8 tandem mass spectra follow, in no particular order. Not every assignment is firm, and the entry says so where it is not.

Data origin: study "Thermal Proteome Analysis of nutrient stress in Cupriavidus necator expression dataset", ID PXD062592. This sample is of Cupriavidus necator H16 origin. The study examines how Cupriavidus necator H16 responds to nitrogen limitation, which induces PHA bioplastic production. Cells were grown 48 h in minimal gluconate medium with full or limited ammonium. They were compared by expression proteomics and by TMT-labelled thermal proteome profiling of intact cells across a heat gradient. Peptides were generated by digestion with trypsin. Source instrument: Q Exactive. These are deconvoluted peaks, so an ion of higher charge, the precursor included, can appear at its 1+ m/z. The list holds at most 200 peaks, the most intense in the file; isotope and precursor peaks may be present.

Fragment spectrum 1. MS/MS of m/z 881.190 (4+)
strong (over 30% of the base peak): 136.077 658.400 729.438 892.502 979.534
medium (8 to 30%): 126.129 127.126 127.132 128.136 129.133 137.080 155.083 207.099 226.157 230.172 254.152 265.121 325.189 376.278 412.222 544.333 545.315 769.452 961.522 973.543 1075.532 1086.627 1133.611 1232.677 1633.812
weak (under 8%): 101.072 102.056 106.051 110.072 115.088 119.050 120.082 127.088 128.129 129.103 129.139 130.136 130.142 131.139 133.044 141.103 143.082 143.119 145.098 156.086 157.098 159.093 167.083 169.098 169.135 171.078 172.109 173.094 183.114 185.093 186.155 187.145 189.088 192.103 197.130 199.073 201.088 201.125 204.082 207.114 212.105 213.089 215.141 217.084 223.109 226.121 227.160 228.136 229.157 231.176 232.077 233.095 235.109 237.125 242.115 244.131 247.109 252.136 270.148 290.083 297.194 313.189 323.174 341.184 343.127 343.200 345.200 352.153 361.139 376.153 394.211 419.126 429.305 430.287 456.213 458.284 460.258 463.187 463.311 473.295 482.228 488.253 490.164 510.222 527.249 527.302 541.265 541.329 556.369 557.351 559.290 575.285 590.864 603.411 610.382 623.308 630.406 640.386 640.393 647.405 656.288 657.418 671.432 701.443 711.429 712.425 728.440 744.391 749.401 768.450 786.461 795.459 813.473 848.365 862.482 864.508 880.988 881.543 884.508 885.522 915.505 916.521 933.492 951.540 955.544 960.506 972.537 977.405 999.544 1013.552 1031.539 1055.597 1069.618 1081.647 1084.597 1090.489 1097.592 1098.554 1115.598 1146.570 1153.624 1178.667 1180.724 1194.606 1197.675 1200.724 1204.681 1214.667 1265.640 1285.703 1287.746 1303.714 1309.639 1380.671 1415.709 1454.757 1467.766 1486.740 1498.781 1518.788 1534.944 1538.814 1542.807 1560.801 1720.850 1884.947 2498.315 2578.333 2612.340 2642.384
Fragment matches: y1 at 106.05; y2 at 207.10; b1 at 345.20; b2 at 458.28; b3 at 545.32; b4 at 658.40; b5 at 729.44; b6 at 892.50; b7 at 979.53; b9 at 1133.61; b10 at 1232.68; b11 at 1303.71; b20 at 2612.34; y2-H2O at 189.09; y3-H2O at 352.15; b3-H2O at 527.30; b4-H2O at 640.39; b5-H2O at 711.43; b7-H2O at 961.52; b9-H2O at 1115.60; b10-H2O at 1214.67; b11-H2O at 1285.70; b24-H2O++ at 1467.77; a2 at 430.29; a4 at 630.41; a5 at 701.44; a6 at 864.51; a7 at 951.54; a10 at 1204.68; AA-CO internal at 115.09; PG-CO internal at 127.09; GV-CO internal at 129.10; PA-CO internal at 141.10; AA internal at 143.08; AT-CO internal at 145.10; PG internal at 155.08; GV internal at 157.10; SP-H2O internal at 167.08; PA internal at 169.10; AT internal at 173.09; LS-H2O internal at 183.11; SP internal at 185.09; AE internal at 201.09; LS internal at 201.13; AC(cam)-CO internal at 204.08; AY-CO internal at 207.11; DP internal at 213.09; ATA-H2O internal at 226.12; GVA internal at 228.14; AC(cam) internal at 232.08; AY internal at 235.11; YT-CO internal at 237.13; SPG internal at 242.12; ATA internal at 244.13; YT-H2O internal at 247.11; PAT-H2O internal at 252.14; PGV internal at 254.15; YT internal at 265.12; PAT internal at 270.15; C(cam)E internal at 290.08; PGVA internal at 325.19; SPGV internal at 341.18; PATAA internal at 412.22; C(cam)EE internal at 419.13; AK(tmt) internal at 429.31; K(tmt)D internal at 473.30; PGVAY internal at 488.25; AC(cam)EE internal at 490.16; PATAAE internal at 541.27; AK(tmt)D internal at 544.33; PGVAYA internal at 559.29; IAK(tmt)D internal at 657.42; EIAK(tmt) internal at 671.43; immonium E at 102.06; immonium C(cam) at 133.04; immonium Y at 136.08; intact tag at 230.17; reporter at 126.13; reporter at 127.13; reporter at 127.13; reporter at 128.13; reporter at 128.14; reporter at 129.13; reporter at 129.14; reporter at 130.14; reporter at 130.14; reporter at 131.14; immonium Y M+1 at 137.08; PG internal M+1 at 156.09; intact tag M+1 at 231.18
Best candidate: (tmt)-DLSLAYSPGVAYAC(cam)EEIAK(tmt)DPATAAEYTS 90%
Elemental formula: C150[13C]8H243N33[15N]2O53S | Monoisotopic mass: 3520.7325 Da | Backbone bonds with an ion: 13 of 28 | Measured neutral mass: 3520.731 Da

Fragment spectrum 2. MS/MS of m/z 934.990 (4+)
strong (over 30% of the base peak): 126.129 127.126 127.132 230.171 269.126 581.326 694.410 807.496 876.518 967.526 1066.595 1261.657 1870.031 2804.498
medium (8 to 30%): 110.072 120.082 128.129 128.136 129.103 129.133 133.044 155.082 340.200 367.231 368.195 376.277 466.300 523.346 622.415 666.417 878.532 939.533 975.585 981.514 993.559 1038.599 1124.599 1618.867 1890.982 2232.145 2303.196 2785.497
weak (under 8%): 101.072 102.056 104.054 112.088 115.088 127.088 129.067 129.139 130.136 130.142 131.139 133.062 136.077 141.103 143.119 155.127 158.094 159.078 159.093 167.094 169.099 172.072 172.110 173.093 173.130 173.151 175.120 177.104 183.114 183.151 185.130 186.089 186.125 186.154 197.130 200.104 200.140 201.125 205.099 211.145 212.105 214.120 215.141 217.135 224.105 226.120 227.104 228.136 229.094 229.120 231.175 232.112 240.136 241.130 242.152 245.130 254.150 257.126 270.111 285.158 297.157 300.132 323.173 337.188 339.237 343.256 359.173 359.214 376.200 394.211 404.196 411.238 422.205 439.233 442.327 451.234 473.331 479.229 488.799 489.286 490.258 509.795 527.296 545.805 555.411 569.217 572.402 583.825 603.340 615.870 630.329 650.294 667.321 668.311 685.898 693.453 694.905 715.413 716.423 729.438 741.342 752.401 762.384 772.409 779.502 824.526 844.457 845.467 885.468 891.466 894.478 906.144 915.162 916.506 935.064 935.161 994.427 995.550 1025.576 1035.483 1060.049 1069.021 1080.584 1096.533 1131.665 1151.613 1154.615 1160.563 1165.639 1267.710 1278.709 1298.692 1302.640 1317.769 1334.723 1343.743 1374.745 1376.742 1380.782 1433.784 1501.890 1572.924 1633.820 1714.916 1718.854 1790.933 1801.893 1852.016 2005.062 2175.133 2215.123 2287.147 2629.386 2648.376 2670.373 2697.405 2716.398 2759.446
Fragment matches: y1 at 376.28; y2 at 523.35; y3 at 622.42; y4 at 693.45; y6 at 878.53; y7 at 993.56; y8 at 1124.60; y9 at 1261.66; y10 at 1374.75; y15 at 1890.98; y18 at 2175.13; y19 at 2232.15; y20 at 2303.20; y24 at 2670.37; b1 at 367.23; b2 at 466.30; b3 at 581.33; b4 at 694.41; b5 at 807.50; b6 at 967.53; b7 at 1066.60; b10 at 1334.72; b11 at 1433.78; b14 at 1618.87; y11-H2O++ at 752.40; a1 at 339.24; a4 at 666.42; a5 at 779.50; a6 at 939.53; a7 at 1038.60; PG-CO internal at 127.09; AG internal at 129.07; PG internal at 155.08; GQ-CO internal at 158.09; TG internal at 159.08; GN internal at 172.07; QA-CO internal at 172.11; GQ internal at 186.09; NV-CO internal at 186.13; VP internal at 197.13; QA internal at 200.10; NI-CO internal at 200.14; DI-CO internal at 201.13; NP internal at 212.11; NV internal at 214.12; IT internal at 215.14; PF-CO internal at 217.14; NI internal at 228.14; GGN internal at 229.09; DI internal at 229.12; PF internal at 245.13; VPG internal at 254.15; GQA internal at 257.13; PGN internal at 269.13; NVA internal at 285.16; AGGN internal at 300.13; NPF internal at 359.17; VPGN internal at 368.20; PGNVA internal at 439.23; PFLHMD internal at 741.34; immonium Q at 101.07; immonium M at 104.05; immonium H at 110.07; immonium F at 120.08; immonium C(cam) at 133.04; intact tag at 230.17; reporter at 126.13; reporter at 127.13; reporter at 127.13; reporter at 128.13; reporter at 128.14; reporter at 129.13; reporter at 129.14; reporter at 130.14; reporter at 130.14; reporter at 131.14; intact tag M+1 at 231.18
Best candidate: (tmt)-HVDILC(cam)VPGNVAGGNITGNPFLHMDGQAVFK(tmt) isolated at M+1 55%; or (tmt)-HVDILC(cam)VPGNVAGGN(deam)ITGNPFLHMDGQAVFK(tmt) 20%; or (tmt)-HVDILC(cam)VPGNVAGGNITGN(deam)PFLHMDGQAVFK(tmt) 15%; or (tmt)-HVDILC(cam)VPGN(deam)VAGGNITGNPFLHMDGQAVFK(tmt) 5%
The 1 Da shift has two readings: isotope or deamidation.
Measured neutral mass: 3735.931 Da (M+1 peak)

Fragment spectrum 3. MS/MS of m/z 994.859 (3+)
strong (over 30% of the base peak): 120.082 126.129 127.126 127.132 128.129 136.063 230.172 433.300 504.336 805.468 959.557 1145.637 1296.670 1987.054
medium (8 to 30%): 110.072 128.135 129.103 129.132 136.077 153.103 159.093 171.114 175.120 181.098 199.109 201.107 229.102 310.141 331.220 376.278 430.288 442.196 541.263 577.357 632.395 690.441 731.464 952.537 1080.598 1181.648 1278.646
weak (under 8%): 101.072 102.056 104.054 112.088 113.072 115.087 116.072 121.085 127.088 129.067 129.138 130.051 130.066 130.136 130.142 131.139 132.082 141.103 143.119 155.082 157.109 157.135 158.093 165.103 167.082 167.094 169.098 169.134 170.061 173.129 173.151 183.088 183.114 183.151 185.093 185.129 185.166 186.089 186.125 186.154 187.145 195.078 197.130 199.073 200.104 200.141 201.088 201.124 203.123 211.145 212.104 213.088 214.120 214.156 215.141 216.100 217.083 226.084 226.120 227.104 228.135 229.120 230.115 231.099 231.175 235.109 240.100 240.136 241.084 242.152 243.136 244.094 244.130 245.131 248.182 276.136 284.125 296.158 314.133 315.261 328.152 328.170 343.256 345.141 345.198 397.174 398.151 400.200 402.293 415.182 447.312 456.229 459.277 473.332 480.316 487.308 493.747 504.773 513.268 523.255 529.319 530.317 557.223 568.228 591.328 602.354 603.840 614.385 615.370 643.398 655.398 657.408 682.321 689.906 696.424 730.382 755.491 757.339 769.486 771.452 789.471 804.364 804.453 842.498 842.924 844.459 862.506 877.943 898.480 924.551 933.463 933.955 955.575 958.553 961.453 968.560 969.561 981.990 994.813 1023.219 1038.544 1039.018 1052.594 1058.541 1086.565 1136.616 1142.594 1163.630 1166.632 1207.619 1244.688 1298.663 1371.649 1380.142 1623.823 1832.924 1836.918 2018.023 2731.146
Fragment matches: y1 at 376.28; y2 at 433.30; y3 at 504.34; y4 at 632.40; y5 at 731.46; y6 at 862.51; y7 at 959.56; y8 at 1145.64; b1 at 331.22; b2 at 430.29; b3 at 577.36; b4 at 690.44; b5 at 805.47; b6 at 952.54; b7 at 1080.60; b8 at 1181.65; b9 at 1296.67; b12 at 1623.82; b14 at 1836.92; y3-NH3 at 487.31; y4-H2O at 614.39; y4-NH3 at 615.37; b8-H2O at 1163.63; a2 at 402.29; AG internal at 129.07; PT-CO internal at 171.11; PT-H2O internal at 181.10; DP-CO internal at 185.09; NV-CO internal at 186.13; TD-H2O internal at 199.07; PT internal at 199.11; QA internal at 200.10; VQ-CO internal at 200.14; PM-CO internal at 201.11; LD-CO internal at 201.12; QT-H2O internal at 212.10; DP internal at 213.09; NV internal at 214.12; EN-CO internal at 216.10; TD internal at 217.08; EN-H2O internal at 226.08; VQ internal at 228.14; PM internal at 229.10; LD internal at 229.12; QT internal at 230.12; TE internal at 231.10; EN internal at 244.09; FQ internal at 276.14; PTE-H2O internal at 310.14; PTE internal at 328.15; PMV internal at 328.17; QTD internal at 345.14; NVW internal at 400.20; WPM internal at 415.18; QTDP internal at 442.20; PMVQ internal at 456.23; FLDF internal at 523.26; PTENV internal at 541.26; immonium Q at 101.07; immonium E at 102.06; immonium M at 104.05; immonium F at 120.08; immonium W at 159.09; intact tag at 230.17; reporter at 126.13; reporter at 127.13; reporter at 127.13; reporter at 128.13; reporter at 128.14; reporter at 129.13; reporter at 129.14; reporter at 130.14; reporter at 130.14; reporter at 131.14; immonium F M+1 at 121.09; intact tag M+1 at 231.18
Best candidate: (tmt)-TVFLDFQTDPTENVWPMVQAGK(tmt) isolated at M+1 99%
Elemental formula: C131[13C]8H211N29[15N]2O39S | Monoisotopic mass: 2980.5410 Da | Backbone bonds with an ion: 18 of 21 | Measured neutral mass: 2981.555 Da (M+1 peak)

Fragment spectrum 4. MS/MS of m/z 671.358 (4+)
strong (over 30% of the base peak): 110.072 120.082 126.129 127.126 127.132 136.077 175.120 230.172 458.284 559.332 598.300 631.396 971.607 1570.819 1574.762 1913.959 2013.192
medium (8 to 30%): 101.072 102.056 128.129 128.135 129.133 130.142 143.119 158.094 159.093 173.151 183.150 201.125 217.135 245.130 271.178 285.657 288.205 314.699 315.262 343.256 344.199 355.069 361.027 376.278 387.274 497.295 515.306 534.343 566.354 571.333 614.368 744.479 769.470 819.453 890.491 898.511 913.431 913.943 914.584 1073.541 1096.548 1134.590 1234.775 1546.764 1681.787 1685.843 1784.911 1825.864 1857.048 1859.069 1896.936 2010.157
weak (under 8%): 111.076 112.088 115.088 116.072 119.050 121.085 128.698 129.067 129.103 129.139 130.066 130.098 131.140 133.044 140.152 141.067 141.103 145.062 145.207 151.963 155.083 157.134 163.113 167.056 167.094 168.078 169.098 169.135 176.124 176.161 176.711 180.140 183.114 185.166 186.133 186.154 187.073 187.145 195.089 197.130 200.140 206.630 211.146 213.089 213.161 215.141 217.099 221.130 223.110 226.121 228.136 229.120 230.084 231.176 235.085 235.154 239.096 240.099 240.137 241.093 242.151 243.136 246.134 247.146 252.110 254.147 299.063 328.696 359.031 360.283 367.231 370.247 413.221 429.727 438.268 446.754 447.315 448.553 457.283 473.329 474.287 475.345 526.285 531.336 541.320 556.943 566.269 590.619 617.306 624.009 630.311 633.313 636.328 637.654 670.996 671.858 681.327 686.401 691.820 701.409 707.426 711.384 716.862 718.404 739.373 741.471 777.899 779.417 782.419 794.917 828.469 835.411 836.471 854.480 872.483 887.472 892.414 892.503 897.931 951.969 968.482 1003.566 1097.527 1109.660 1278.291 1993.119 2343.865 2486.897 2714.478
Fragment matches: y1 at 175.12; y2 at 288.21; y3 at 387.27; y4 at 534.34; y5 at 631.40; y6 at 744.48; y8 at 914.58; y9 at 971.61; y14 at 1685.84; y15 at 1784.91; y16 at 1913.96; b1 at 343.26; b2 at 458.28; b3 at 559.33; b5 at 769.47; b6 at 898.51; b8 at 1134.59; b11 at 1574.76; b14 at 1825.86; b14++ at 913.43; y1-NH3 at 158.09; y2-NH3 at 271.18; y3-NH3 at 370.25; y5-NH3 at 614.37; y16-NH3 at 1896.94; b3-H2O at 541.32; a1 at 315.26; a3 at 531.34; a5 at 741.47; a11 at 1546.76; HG-CO internal at 167.09; PI-CO internal at 183.15; VL-CO internal at 185.17; HG internal at 195.09; EV-CO internal at 201.13; PI internal at 211.15; VL internal at 213.16; IE-CO internal at 215.14; PF-CO internal at 217.14; GGI internal at 228.14; EV internal at 229.12; IE internal at 243.14; PF internal at 245.13; FV internal at 247.15; NH internal at 252.11; PFV internal at 344.20; LPFV internal at 457.28; immonium E at 102.06; immonium H at 110.07; immonium R-NH3 at 112.09; immonium F at 120.08; immonium Y at 136.08; intact tag at 230.17; reporter at 126.13; reporter at 127.13; reporter at 127.13; reporter at 128.13; reporter at 128.14; reporter at 129.13; reporter at 129.14; reporter at 130.14; reporter at 131.14; immonium H M+1 at 111.08; immonium F M+1 at 121.09; y1 M+1 at 176.12; intact tag M+1 at 231.18; PF internal M+1 at 246.13
Best candidate: (tmt)-IDTPIEVDYYNHGGILPFVLR plus a sodium ion in place of a proton (+21.982 Da), site not determined 90%
Measured neutral mass: 2681.403 Da

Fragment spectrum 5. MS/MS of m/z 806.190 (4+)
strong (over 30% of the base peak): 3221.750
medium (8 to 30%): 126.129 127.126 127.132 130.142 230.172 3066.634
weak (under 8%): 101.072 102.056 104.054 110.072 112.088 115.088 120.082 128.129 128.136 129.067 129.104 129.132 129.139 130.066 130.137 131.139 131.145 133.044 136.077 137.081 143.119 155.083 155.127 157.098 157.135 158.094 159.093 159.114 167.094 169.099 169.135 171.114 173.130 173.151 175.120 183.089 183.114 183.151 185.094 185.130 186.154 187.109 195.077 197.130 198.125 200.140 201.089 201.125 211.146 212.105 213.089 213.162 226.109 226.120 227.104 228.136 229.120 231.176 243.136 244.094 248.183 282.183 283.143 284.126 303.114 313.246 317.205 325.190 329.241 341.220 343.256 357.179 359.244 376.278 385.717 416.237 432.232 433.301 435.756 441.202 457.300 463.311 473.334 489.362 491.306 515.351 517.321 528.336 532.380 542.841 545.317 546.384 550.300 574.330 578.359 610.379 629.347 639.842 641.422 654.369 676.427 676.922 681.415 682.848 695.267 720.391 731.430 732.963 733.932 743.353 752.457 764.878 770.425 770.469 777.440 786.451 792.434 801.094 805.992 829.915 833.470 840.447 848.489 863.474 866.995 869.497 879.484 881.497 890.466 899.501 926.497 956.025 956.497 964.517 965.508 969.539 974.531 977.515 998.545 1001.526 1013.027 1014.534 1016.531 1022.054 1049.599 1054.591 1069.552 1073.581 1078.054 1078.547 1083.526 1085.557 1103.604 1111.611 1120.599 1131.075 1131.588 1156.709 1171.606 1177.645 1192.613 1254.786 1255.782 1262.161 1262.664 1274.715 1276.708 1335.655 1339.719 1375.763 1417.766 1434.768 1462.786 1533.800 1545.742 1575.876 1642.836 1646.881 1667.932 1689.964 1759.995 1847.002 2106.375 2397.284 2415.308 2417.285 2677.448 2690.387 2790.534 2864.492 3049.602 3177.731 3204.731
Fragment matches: none made
Best candidate: unidentified
Measured neutral mass: 3220.731 Da

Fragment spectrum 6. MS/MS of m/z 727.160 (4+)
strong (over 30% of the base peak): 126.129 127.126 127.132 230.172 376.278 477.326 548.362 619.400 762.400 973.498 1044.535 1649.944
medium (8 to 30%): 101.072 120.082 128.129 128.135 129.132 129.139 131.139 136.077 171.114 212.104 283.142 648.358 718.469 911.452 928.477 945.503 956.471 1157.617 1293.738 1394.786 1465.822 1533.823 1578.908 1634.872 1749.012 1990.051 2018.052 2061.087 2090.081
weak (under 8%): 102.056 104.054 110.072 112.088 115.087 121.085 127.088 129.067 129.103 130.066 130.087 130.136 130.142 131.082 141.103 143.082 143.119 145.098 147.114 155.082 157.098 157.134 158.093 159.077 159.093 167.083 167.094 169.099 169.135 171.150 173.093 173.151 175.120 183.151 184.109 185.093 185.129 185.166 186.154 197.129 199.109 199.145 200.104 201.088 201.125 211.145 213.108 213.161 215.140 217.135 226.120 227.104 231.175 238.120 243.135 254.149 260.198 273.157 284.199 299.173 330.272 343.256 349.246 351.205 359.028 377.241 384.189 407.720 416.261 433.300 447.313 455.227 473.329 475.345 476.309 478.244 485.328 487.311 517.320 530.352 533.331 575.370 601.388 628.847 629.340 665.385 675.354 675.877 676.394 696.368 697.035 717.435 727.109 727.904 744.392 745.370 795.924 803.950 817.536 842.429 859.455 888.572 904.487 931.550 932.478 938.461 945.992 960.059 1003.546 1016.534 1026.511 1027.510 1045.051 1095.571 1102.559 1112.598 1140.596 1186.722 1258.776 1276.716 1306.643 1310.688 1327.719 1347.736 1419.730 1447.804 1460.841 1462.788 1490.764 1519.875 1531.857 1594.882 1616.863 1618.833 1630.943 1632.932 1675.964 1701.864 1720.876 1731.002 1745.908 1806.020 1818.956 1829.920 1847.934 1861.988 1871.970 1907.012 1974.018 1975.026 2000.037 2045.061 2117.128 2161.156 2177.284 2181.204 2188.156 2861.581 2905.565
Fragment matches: none made
Best candidate: no reliable match
Measured neutral mass: 2904.611 Da

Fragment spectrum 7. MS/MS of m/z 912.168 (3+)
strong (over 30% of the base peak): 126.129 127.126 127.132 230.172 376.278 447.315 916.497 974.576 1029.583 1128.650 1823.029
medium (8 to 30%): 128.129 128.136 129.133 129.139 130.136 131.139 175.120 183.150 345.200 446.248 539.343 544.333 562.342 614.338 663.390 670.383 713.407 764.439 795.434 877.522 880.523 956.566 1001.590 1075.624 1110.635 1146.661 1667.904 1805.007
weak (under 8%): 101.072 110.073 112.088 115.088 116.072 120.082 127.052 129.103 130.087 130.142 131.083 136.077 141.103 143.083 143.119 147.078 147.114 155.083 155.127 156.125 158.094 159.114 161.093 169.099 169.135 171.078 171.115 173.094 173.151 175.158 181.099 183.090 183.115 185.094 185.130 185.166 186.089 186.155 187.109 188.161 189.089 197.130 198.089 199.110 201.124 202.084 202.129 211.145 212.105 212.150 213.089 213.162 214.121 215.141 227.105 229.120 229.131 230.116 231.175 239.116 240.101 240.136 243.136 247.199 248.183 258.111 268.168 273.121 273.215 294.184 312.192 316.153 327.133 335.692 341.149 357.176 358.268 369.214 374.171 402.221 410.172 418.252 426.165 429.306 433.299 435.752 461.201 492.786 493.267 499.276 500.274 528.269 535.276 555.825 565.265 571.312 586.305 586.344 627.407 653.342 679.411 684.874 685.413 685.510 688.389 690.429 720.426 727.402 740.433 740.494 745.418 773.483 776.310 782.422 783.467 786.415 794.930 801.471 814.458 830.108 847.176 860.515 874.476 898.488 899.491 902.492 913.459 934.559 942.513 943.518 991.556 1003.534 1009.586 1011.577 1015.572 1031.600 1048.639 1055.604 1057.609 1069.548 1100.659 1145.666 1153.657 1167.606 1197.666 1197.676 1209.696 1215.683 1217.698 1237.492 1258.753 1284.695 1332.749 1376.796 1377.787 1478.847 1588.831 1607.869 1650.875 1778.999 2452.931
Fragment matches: y1 at 376.28; y2 at 447.32; y3 at 562.34; y4 at 663.39; y5 at 764.44; y6 at 877.52; y7 at 974.58; y8 at 1075.62; y9 at 1146.66; y10 at 1217.70; b2 at 429.31; b3 at 544.33; b5 at 688.39; b6 at 801.47; b7 at 916.50; b8 at 1029.58; b9 at 1128.65; b10 at 1215.68; b14 at 1588.83; b14++ at 794.93; y1-H2O at 358.27; y7-H2O at 956.57; y8-H2O at 1057.61; b5-H2O++ at 335.69; b6-H2O at 783.47; b7-H2O at 898.49; b8-H2O at 1011.58; b9-H2O at 1110.64; b9-H2O++ at 555.83; b10-H2O at 1197.67; b14-NH3++ at 786.42; a8 at 1001.59; a9 at 1100.66; AA-CO internal at 115.09; AA internal at 143.08; AT-H2O internal at 155.08; NA-CO internal at 158.09; VS-CO internal at 159.11; ST-CO internal at 161.09; VS-H2O internal at 169.10; ST-H2O internal at 171.08; TP-CO internal at 171.12; AT internal at 173.09; TP-H2O internal at 181.10; SL-H2O internal at 183.12; PL-CO internal at 183.15; LV-CO internal at 185.17; NA internal at 186.09; VS internal at 187.11; ST internal at 189.09; LT-H2O internal at 197.13; TP internal at 199.11; SL internal at 201.12; SN internal at 202.08; PL internal at 211.15; LV internal at 213.16; LT internal at 215.14; LD internal at 229.12; SNA internal at 273.12; TPL-H2O internal at 294.18; TPL internal at 312.19; SLD internal at 316.15; TSNA internal at 374.17; PLTTD internal at 528.27; intact tag at 230.17; reporter at 126.13; reporter at 127.13; reporter at 127.13; reporter at 128.13; reporter at 128.14; reporter at 129.13; reporter at 129.14; reporter at 130.14; reporter at 130.14; reporter at 131.14; SL internal M+1 at 202.13; PL internal M+1 at 212.15; intact tag M+1 at 231.18; b14++ M+1 at 795.43; b7-H2O M+1 at 899.49
Best candidate: K(tmt)ADGSLDLVSTSNAATPLTTDAK(tmt) 95%; or (tmt)-KADGSLDLVSTSNAATPLTTDAK(tmt) 5%
The fragments leave the site open.
Elemental formula: C111[13C]8H202N28[15N]2O42 | Monoisotopic mass: 2733.4802 Da | Backbone bonds with an ion: 18 of 22 | Measured neutral mass: 2733.482 Da

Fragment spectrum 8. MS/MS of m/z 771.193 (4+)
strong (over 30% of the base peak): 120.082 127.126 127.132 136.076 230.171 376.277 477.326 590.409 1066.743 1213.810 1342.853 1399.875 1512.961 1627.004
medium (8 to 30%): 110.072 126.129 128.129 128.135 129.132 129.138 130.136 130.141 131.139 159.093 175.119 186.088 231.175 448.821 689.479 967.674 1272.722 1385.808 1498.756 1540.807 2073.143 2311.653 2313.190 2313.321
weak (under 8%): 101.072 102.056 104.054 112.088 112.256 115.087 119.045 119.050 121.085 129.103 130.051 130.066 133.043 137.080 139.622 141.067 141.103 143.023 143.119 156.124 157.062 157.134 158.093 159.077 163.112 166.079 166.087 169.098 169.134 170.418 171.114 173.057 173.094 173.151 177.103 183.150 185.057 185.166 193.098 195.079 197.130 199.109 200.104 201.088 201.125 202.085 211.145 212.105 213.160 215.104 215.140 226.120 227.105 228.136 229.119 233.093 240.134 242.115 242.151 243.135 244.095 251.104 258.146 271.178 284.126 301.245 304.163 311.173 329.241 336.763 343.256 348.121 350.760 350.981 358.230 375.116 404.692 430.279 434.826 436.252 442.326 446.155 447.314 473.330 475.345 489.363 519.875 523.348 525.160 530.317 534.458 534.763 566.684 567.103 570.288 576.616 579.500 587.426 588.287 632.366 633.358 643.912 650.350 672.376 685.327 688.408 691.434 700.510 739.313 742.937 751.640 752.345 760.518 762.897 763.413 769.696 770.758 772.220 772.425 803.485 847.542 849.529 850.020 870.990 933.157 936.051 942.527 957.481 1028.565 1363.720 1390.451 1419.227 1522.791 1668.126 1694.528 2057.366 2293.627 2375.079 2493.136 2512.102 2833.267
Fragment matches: y1 at 376.28; y2 at 477.33; y3 at 590.41; y4 at 689.48; y5 at 760.52; y6 at 847.54; b1 at 587.43; b2 at 700.51; b2++ at 350.76; b4++ at 448.82; b5 at 967.67; b6 at 1066.74; b7 at 1213.81; b8 at 1342.85; b9 at 1399.88; b10 at 1512.96; b11 at 1627.00; b12++ at 849.53; b9-H2O++ at 691.43; SA-H2O internal at 141.07; VA-CO internal at 143.12; NA-CO internal at 158.09; SA internal at 159.08; PV-CO internal at 169.13; VA internal at 171.11; GD internal at 173.06; IP-CO internal at 183.15; VI-CO internal at 185.17; NA internal at 186.09; PV internal at 197.13; IP internal at 211.15; VI internal at 213.16; IT internal at 215.14; IN internal at 228.14; YS-H2O internal at 233.09; SAV-H2O internal at 240.13; AGD internal at 244.10; YS internal at 251.10; SAV internal at 258.15; GDSD internal at 375.12; immonium E at 102.06; immonium F at 120.08; immonium Y at 136.08; intact tag at 230.17; reporter at 126.13; reporter at 127.13; reporter at 127.13; reporter at 128.13; reporter at 128.14; reporter at 129.13; reporter at 129.14; reporter at 130.14; reporter at 130.14; reporter at 131.14; immonium F M+1 at 121.09; immonium Y M+1 at 137.08; intact tag M+1 at 231.18
Best candidate: (tmt)-K(tmt)IPVAVFEGINAGDSDYSAVITK(tmt) 99%
Elemental formula: C132[13C]12H232N29[15N]3O41 | Monoisotopic mass: 3080.7366 Da | Backbone bonds with an ion: 17 of 22 | Measured neutral mass: 3080.743 Da